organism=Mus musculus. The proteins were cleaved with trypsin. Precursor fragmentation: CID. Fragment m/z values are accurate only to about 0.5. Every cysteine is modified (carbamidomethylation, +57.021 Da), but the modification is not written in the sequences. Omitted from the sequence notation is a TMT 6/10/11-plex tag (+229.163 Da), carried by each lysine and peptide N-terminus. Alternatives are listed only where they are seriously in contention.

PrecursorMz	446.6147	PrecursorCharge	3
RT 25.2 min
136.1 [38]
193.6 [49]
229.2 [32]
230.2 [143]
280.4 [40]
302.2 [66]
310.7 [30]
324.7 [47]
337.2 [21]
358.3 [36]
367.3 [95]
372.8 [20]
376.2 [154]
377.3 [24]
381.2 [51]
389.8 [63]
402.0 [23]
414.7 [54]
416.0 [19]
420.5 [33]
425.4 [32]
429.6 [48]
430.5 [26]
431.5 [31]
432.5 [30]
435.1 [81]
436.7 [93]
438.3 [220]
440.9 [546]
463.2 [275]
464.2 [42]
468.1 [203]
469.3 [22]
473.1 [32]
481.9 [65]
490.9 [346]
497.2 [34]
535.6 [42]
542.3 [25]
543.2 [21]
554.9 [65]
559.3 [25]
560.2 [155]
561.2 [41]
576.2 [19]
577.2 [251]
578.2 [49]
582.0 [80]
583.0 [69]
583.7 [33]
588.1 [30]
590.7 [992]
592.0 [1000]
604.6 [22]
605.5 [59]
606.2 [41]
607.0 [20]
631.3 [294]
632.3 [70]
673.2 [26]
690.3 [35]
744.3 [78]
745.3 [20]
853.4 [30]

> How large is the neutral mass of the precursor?
1336.822 Da = 3 × (m/z − 1.00728).

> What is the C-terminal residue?
Lysine, i.e. K.

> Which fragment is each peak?
y1 376.2; y2 463.2; y3 577.2; y4 690.3; y5 853.4; b4^2+ 381.2; b5^2+ 438.3; y3-H2O 559.3; y3-NH3 560.2; b3-NH3 631.3; prec-H2O^3+ 440.9; Y immonium 136.1; y1 isotope 377.3; y2 isotope 464.2; y3-NH3 isotope 561.2; y3 isotope 578.2; b3-NH3 isotope 632.3

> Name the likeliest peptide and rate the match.
RVYLNSK (99%)

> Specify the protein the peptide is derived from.
Cytoplasmic phosphatidylinositol transfer protein 1 (Pitpnc1, Q8K4R4), residues 61 to 67.

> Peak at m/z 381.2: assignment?
The peak at m/z 381.2 is the ion b4^2+, which here means the first 4 residues (RVYL), charge 2+.

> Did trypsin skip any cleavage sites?
n = 1; after R1.